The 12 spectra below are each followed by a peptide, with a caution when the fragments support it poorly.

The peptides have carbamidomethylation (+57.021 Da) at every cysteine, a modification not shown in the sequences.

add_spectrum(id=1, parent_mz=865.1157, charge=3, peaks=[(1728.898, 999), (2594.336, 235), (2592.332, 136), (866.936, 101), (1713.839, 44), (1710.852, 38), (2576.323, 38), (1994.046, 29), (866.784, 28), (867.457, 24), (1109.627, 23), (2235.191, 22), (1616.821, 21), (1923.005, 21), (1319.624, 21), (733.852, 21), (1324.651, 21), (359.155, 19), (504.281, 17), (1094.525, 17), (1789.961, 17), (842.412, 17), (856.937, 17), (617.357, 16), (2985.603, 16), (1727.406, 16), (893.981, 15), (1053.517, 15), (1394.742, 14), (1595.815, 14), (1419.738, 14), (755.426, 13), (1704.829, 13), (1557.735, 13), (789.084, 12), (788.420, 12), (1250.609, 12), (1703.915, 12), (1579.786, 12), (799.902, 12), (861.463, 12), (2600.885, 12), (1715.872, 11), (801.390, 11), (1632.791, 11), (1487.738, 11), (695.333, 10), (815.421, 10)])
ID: TEQLQAHATNVGSFLLEHLTQQK
Assignment confidence: 90%
Other candidates: none found
Modifications: none
Elemental formula: C113H181N33O37
Matched intensity: 13%
Source protein: 5-phosphohydroxy-L-lysine phospho-lyase (Phykpl, Q8R1K4)
Neutral mass: 2592.325 Da
Fragment matches:
359.155  b3+
504.281  y4+
617.357  y5+
733.852  b14-H2O++
788.420  y21+++
1094.525  b10+
1109.627  y9+
1250.609  b12+
1319.624  b13-H2O+
1579.786  b15-H2O+
1710.852  b16+
1923.005  y17+
1994.046  y18+
2235.191  y20+

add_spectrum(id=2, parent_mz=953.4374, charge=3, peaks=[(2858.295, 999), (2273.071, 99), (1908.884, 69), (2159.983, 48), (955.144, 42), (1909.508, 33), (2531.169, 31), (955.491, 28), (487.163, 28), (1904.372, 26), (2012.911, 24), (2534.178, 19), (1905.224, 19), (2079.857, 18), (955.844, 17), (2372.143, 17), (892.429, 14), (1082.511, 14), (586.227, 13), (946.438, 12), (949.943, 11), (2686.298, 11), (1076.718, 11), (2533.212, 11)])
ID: YYCVLFNDEHHSYDHVIYSLQR
Assignment confidence: 90%
Other candidates: none found
Modifications: only the fixed ones
Elemental formula: C130H180N34O38S
Matched intensity: 79%
Source protein: E3 ubiquitin-protein ligase UBR1 (Ubr1, O70481)
Neutral mass: 2857.290 Da
Fragment matches:
487.163  b3+
586.227  b4+
892.429  y14++
949.943  y15++
2012.911  y16+
2079.857  b16+
2159.983  y17+
2273.071  y18+
2372.143  y19+
2858.295  prec+

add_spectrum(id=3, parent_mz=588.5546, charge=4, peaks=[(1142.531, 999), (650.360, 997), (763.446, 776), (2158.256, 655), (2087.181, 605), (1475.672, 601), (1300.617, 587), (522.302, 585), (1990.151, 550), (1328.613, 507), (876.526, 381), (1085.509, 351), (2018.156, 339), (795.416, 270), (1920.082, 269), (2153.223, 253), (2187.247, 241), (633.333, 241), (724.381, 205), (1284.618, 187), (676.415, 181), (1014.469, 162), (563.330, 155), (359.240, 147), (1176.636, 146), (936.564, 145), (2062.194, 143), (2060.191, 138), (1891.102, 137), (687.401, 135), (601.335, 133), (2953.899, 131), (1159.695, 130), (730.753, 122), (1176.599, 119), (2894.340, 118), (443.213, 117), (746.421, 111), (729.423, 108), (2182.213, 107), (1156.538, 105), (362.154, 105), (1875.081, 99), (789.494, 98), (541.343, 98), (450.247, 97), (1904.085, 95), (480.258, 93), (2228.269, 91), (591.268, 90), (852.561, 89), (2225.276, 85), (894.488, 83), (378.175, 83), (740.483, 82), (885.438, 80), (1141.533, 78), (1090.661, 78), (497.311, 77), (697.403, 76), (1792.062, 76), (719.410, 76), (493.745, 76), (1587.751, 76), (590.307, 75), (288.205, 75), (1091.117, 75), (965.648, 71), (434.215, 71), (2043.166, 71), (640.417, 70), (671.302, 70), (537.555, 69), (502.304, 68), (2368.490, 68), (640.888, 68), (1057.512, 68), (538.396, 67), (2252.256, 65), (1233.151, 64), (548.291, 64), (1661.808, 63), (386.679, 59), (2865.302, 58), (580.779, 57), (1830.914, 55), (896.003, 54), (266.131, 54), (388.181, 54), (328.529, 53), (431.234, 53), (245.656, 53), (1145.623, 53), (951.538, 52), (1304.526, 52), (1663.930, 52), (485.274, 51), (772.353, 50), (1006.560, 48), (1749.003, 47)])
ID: HQNPGHTLEAGWFLLQYALR
Assignment confidence: 99%
Other candidates: none found
Modifications: none
Elemental formula: C109H159N31O28
Matched intensity: 44%
Source protein: N-acylglucosamine 2-epimerase (Renbp, P82343)
Neutral mass: 2350.189 Da
Fragment matches:
288.205  y2+
359.240  y3+
362.154  b3-H2O+
386.679  b7++
434.215  b8-H2O++
443.213  b8++
502.304  internal-FLLQ
522.302  y4+
633.333  y5-NH3+
650.360  y5+
671.302  b6+
746.421  y6-NH3+
763.446  y6+
772.353  b7+
876.526  y7+
885.438  b8+
1006.560  y8-NH3+
1014.469  b9+
1057.512  a10+
1085.509  b10+
1142.531  b11+
1300.617  a12+
1328.613  b12+
1475.672  b13+

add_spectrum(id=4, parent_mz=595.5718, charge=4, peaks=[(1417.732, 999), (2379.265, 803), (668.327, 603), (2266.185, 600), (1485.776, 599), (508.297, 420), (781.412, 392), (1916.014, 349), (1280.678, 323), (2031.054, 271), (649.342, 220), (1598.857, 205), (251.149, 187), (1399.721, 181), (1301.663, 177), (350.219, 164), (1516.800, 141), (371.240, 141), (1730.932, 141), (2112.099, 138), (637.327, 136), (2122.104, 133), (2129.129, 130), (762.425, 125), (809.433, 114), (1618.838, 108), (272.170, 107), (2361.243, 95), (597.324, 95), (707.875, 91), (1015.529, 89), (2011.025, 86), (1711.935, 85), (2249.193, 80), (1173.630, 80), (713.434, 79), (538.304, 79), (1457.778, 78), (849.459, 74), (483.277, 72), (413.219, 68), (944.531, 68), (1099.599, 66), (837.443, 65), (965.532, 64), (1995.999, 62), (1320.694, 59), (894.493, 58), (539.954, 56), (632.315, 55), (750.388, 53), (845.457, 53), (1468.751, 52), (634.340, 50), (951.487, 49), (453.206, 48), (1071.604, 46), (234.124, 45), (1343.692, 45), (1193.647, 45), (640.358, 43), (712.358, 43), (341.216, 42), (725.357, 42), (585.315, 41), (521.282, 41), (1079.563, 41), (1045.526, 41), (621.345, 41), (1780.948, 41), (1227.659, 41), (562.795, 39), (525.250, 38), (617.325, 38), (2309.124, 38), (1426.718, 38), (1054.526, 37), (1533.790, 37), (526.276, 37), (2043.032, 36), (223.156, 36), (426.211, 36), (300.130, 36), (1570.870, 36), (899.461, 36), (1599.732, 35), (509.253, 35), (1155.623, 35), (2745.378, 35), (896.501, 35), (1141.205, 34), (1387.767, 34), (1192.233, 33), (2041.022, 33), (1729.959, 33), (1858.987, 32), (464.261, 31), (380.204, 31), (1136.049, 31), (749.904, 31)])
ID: LHVNGQITVHSLDALLCHVPR
Assignment confidence: 99%
Other candidates: none found
Modifications: only the fixed ones
Elemental formula: C104H171N33O29S
Matched intensity: 73%
Source protein: Pentatricopeptide repeat-containing protein 2, mitochondrial (Ptcd2, Q8R3K3)
Neutral mass: 2378.258 Da
Fragment matches:
223.156  a2+
251.149  b2+
272.170  y2+
300.130  internal-NGQ
350.219  b3+
371.240  y3+
453.206  internal-HSLD
464.261  b4+
508.297  y4+
521.282  b5+
539.954  y14+++
597.324  y10++
621.345  a6+
632.315  b6-NH3+
649.342  b6+
668.327  y5+
707.875  b13++
749.904  y13-H2O++
750.388  y13-NH3++
762.425  b7+
781.412  y6+
809.433  y14++
845.457  b8-H2O+
894.493  y7+
944.531  b9-H2O+
965.532  y8+
1015.529  y18++
1071.604  a10+
1099.599  b10+
1193.647  y10+
1280.678  y11+
1399.721  y12-H2O+
1417.732  y12+
1457.778  a14+
1468.751  b14-NH3+
1485.776  b14+
1516.800  y13+
1570.870  a15+
1598.857  b15+
1711.935  b16+
1730.932  y15+
1858.987  y16+
1916.014  y17+
2112.099  y19-NH3+
2129.129  y19+
2266.185  y20+
2379.265  prec+

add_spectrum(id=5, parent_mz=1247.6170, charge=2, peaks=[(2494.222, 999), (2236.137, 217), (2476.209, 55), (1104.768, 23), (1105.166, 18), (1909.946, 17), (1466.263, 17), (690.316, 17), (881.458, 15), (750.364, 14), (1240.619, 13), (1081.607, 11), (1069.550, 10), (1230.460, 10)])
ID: EEPPTTLLWVQYYLAQHYDK
Assignment confidence: 60%
Other candidates: something unlisted (confidence 40%)
Neutral mass: 2493.219 Da
Fragment matches:
690.316  y5+
750.364  b7-H2O+
881.458  b8+
2236.137  y18+
2494.222  prec+

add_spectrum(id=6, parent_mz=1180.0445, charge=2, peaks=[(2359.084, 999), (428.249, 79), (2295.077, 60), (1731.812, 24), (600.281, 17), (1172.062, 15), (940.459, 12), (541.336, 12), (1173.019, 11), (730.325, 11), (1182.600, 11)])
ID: FFGEFTGFVDM(+15.99)CVQHIPSPK
Assignment confidence: 60%
Other candidates: something unlisted (confidence 40%)
Neutral mass: 2358.074 Da
Fragment matches:
428.249  y4+
541.336  y5+
1731.812  y15+
2359.084  prec+

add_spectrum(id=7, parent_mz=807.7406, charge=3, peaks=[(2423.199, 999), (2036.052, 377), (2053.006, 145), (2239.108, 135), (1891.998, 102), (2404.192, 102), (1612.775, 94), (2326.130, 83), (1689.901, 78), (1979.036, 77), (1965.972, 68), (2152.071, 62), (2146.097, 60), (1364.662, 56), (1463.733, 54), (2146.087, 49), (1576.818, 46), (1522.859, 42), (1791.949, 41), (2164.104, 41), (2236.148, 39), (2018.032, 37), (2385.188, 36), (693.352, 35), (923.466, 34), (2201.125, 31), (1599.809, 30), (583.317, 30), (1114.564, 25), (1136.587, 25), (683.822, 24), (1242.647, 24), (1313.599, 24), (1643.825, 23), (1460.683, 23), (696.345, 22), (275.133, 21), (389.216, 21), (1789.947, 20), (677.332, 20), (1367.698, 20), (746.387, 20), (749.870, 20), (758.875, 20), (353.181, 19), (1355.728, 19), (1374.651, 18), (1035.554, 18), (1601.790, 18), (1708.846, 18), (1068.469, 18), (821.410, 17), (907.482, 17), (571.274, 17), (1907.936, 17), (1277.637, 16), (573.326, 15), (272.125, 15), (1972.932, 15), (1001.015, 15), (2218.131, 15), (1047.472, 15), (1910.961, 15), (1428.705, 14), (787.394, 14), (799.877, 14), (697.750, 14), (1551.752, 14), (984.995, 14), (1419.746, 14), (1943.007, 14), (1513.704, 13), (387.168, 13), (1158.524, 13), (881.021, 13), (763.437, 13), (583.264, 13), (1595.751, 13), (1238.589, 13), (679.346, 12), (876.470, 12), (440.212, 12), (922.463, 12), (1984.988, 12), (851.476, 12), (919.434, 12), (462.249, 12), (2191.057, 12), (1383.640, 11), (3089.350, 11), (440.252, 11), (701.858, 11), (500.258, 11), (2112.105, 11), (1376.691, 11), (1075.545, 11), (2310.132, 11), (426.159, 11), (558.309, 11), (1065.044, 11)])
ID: ADAQGSTTLLVSYTHGHVHLDAK
Assignment confidence: 99%
Other candidates: none found
Modifications: none
Elemental formula: C105H165N31O35
Matched intensity: 25%
Source protein: Nuclear pore membrane glycoprotein 210 (Nup210, Q9QY81)
Neutral mass: 2420.200 Da
Fragment matches:
426.159  b5-NH3+
583.317  y5+
876.470  y8+
1114.564  y10+
1277.637  y11+
1364.662  y12+
1463.733  y13+
1576.818  y14+
1689.901  y15+
1891.998  y17+
1979.036  y18+
2018.032  y19-H2O+
2036.052  y19+
2146.097  y20-H2O+
2164.104  y20+
2218.131  y21-NH3+

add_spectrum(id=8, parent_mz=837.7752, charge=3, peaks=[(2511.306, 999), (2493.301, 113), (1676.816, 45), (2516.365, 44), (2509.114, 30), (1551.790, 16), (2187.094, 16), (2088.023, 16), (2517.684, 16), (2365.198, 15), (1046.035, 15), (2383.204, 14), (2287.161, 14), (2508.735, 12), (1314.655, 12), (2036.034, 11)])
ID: KPVVCGVSSLGIDHTSLLGDTVEK
Assignment confidence: 90%
Other candidates: none found
Modifications: only the fixed ones
Elemental formula: C108H183N29O37S
Matched intensity: 78%
Source protein: Folylpolyglutamate synthase, mitochondrial (Fpgs, P48760)
Neutral mass: 2510.304 Da
Fragment matches:
1314.655  y12+
2036.034  b20+
2088.023  y20+
2187.094  y21+
2365.198  b23+
2383.204  y23+
2511.306  prec+

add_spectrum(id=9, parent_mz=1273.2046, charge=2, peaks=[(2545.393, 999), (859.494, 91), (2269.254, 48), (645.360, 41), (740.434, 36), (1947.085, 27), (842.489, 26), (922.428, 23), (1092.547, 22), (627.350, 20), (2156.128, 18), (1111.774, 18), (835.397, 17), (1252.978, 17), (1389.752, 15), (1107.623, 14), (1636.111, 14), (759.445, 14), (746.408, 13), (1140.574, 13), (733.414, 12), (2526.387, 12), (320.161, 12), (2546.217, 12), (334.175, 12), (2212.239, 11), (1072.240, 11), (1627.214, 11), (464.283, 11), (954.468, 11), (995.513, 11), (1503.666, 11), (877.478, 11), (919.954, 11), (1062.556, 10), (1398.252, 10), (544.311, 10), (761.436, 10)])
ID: YIGPLTITPTVALIGLSGFQAAGER
Assignment confidence: 90%
Other candidates: none found
Modifications: none
Elemental formula: C117H189N29O34
Matched intensity: 80%
Source protein: Solute carrier family 23 member 2 (Slc23a2, Q9EPR4)
Neutral mass: 2544.395 Da
Fragment matches:
334.175  b3+
544.311  b5+
627.350  b6-H2O+
645.360  b6+
740.434  b7-H2O+
835.397  y8+
859.494  b8+
922.428  y9+
1092.547  y11+
1389.752  y14+
2212.239  y22+
2269.254  y23+
2545.393  prec+

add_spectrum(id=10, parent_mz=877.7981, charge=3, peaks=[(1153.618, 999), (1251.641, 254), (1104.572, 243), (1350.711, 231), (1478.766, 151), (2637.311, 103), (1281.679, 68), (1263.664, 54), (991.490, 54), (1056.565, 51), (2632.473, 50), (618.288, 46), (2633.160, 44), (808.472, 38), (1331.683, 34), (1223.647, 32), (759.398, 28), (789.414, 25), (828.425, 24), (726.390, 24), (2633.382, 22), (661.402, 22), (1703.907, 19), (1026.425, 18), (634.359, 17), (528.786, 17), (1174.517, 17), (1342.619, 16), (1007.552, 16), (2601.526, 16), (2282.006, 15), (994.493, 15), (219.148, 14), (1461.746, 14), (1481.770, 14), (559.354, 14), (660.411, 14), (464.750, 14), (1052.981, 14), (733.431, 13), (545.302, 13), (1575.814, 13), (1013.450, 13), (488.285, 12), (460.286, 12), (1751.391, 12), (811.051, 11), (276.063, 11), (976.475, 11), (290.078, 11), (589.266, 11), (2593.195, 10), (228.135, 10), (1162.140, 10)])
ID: KTDLCPIYIFVQPPSLDVLEQR
Assignment confidence: 90%
Other candidates: none found
Modifications: only the fixed ones
Elemental formula: C120H191N29O35S
Matched intensity: 78%
Source protein: Guanylate kinase (Guk1, Q64520)
Neutral mass: 2630.372 Da
Fragment matches:
228.135  internal-VQ
488.285  internal-IFVQ
528.786  y9++
545.302  y4+
618.288  b5+
634.359  internal-PIYIF
733.431  internal-PIYIFV
759.398  y6+
828.425  b7+
991.490  b8+
1007.552  y17++
1056.565  y9+
1104.572  b9+
1153.618  y10+
1223.647  a10+
1251.641  b10+
1263.664  y11-H2O+
1281.679  y11+
1350.711  b11+
1461.746  b12-NH3+
1478.766  b12+
1575.814  b13+

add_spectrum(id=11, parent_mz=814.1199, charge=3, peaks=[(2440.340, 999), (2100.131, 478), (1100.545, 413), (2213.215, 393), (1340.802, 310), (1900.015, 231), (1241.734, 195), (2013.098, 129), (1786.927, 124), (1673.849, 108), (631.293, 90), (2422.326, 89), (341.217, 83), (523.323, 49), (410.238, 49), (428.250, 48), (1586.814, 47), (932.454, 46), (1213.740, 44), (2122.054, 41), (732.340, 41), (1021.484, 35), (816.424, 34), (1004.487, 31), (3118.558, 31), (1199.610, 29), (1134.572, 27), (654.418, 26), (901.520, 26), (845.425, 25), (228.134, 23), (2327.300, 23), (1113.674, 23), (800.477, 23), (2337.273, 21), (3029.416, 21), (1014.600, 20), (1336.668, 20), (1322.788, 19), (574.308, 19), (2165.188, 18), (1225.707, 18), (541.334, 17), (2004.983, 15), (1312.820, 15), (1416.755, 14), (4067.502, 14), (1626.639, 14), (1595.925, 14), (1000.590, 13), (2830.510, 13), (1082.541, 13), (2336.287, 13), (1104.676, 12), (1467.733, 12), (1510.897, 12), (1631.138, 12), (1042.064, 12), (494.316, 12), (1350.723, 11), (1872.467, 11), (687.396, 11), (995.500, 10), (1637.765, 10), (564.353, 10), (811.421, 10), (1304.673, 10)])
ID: NLLSIILSHIHVPASITPEEEK
Assignment confidence: 99%
Other candidates: none found
Modifications: none
Elemental formula: C110H182N28O34
Matched intensity: 85%
Source protein: PRAME like 13 (Pramel13, Q9D2F1)
Neutral mass: 2439.338 Da
Fragment matches:
228.134  b2+
341.217  b3+
410.238  b4-H2O+
428.250  b4+
523.323  b5-H2O+
541.334  b5+
631.293  y5+
654.418  b6+
732.340  y6+
845.425  y7+
932.454  y8+
1042.064  y19-NH3++
1082.541  y10-H2O+
1100.545  y10+
1104.676  b10+
1199.610  y11+
1213.740  a11+
1241.734  b11+
1322.788  b12-H2O+
1336.668  y12+
1340.802  b12+
1586.814  y14+
1595.925  b15+
1673.849  y15+
1786.927  y16+
1900.015  y17+
2013.098  y18+
2100.131  y19+
2165.188  b20+
2213.215  y20+
2440.340  prec+

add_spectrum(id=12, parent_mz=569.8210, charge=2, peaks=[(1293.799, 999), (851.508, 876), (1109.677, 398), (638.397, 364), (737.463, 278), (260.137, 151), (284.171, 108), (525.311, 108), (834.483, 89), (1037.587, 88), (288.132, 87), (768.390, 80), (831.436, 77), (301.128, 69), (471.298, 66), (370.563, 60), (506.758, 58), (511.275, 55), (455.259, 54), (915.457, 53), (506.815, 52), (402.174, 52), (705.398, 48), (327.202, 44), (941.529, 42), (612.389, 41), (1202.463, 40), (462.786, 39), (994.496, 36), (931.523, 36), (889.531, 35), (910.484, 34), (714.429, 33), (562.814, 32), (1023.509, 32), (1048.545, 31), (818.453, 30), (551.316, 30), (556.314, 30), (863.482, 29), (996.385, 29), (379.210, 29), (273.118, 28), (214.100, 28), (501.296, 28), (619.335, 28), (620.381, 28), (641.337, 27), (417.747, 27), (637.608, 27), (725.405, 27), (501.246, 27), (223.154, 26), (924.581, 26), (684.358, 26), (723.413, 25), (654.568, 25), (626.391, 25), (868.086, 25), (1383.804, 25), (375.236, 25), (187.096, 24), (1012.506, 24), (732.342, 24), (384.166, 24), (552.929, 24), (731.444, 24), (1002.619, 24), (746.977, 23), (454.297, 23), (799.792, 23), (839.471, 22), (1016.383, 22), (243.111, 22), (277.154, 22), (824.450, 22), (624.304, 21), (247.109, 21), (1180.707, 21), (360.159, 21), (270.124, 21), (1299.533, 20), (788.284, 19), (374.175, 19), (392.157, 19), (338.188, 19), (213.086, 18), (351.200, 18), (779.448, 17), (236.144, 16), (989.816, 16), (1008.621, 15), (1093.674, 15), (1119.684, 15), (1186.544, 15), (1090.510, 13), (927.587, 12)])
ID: TWNVLQIHK
Assignment confidence: 99%
Other candidates: none found
Modifications: none
Elemental formula: C53H83N15O13
Matched intensity: 40%
Neutral mass: 1137.627 Da
Fragment matches:
260.137  a2+
270.124  b2-H2O+
284.171  y2+
288.132  b2+
327.202  internal-NVL
374.175  a3+
379.210  internal-QIH
384.166  b3-H2O+
402.174  b3+
417.747  y7-NH3++
454.297  internal-VLQI
455.259  internal-NVLQ
501.246  b4+
525.311  y4+
638.397  y5+
737.463  y6+
834.483  y7-NH3+
851.508  y7+
1037.587  y8+

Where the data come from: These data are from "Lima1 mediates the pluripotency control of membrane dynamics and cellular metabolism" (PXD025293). The sample analysed here came from Mus musculus. Protease for the digest: trypsin. Data were collected on timsTOF Pro. The software merged each recognised isotope cluster into one peak at charge 1.